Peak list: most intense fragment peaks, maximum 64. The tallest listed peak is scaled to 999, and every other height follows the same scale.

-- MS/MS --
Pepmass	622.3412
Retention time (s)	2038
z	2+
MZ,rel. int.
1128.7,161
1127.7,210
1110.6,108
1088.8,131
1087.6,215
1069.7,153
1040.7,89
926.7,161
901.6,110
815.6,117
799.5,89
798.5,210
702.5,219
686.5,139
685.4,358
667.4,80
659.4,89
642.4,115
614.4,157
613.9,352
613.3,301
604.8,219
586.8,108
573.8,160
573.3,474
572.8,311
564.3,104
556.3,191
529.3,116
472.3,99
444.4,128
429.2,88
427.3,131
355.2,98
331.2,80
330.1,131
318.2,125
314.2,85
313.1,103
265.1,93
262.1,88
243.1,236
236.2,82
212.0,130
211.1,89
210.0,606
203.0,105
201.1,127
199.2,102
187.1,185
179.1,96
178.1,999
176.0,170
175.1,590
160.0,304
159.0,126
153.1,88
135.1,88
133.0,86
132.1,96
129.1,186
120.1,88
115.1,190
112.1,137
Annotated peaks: 175.1 [y1 +R], 444.4 [y3 +LR], 573.3 [y4 +E], 702.5 [y5 +E], 815.6 [y6 +L], 472.3 [y7(2+) +Q], 529.3 [y8(2+) +N], 572.8 [y9(2+) +S], 187.1 [b2 +VS], 429.2 [b4 +NQ], 1069.7 [b9], 313.1 [y2-H2O], 427.3 [y3-NH3], 556.3 [y4-NH3], 798.5 [y6-NH3], 159.0 [a2], 613.3 [prec-H2O(2+)], 799.5 [y6-NH3 isotope]
Match: VSNQLEELRR
Estimated confidence: 99%
Modified residues: none
Molecular formula: C51H90N18O18
Calculated mass: 1242.6680 Da
Mass error: -0.2 ppm
Observed mass: 1242.668 Da

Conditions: Digestion was done with trypsin. MS/MS fragmentation: HCD. The fragment scans are low resolution (about ±0.5 m/z).